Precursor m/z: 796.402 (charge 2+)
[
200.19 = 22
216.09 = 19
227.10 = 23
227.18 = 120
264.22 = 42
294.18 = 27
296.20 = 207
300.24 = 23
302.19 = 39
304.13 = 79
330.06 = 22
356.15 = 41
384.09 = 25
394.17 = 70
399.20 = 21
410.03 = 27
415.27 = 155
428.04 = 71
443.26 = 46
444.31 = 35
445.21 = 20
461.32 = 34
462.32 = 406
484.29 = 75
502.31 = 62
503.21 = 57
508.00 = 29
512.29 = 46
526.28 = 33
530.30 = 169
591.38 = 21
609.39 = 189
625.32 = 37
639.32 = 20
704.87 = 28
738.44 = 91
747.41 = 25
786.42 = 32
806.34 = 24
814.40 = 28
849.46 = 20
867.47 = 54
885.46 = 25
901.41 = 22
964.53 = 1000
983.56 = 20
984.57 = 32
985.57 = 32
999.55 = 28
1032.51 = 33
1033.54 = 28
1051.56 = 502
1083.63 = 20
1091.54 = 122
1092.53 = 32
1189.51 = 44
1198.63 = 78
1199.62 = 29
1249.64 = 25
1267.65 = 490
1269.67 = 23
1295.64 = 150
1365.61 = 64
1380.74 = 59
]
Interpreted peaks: 264.22 [y2+] | 462.32 [y4+] | 609.39 [y5+] | 738.44 [y6+] | 867.47 [y7+] | 964.53 [y8+] | 1051.56 [y9+] | 526.28 [y9++] | 1198.63 [y10+] | 227.18 [b2+] | 394.17 [b3+] | 444.31 [y4-H2O+] | 591.38 [y5-H2O+] | 849.46 [y7-H2O+] | 1267.65 [y11-H3PO4+] | 1380.74 [y12-H3PO4+] | 296.20 [b3-H3PO4+] | 443.26 [b4-H3PO4+] | 530.30 [b5-H3PO4+] | 1032.51 [b9-H3PO4+] | 747.41 [precursor-H3PO4++] | 227.10 [int(PE)] | 356.15 [int(PEE)] | 503.21 [int(PEEF)]
Best hit: LLS[Phospho]FSPEEFPTLK[Label:2H(4)] [firm, 99%]
PTMs: phosphorylation on S3 and a SILAC label on K13; Formula: C72H107[2H]4N14O24P; Monoisotopic mass: 1590.7884 Da; Bond coverage: 9 of 12; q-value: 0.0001; Protein's organism: Homo sapiens; Order not shown by the fragments: P10-T11, L12-K13

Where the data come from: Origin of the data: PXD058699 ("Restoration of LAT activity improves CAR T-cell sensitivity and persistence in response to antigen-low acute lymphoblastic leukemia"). Organism of origin: Homo sapiens. Digested with trypsin. The peptides were measured on Q Exactive HF-X. Peaks come from MaxQuant's processed lists, in which most multiply charged fragments are given as 1+.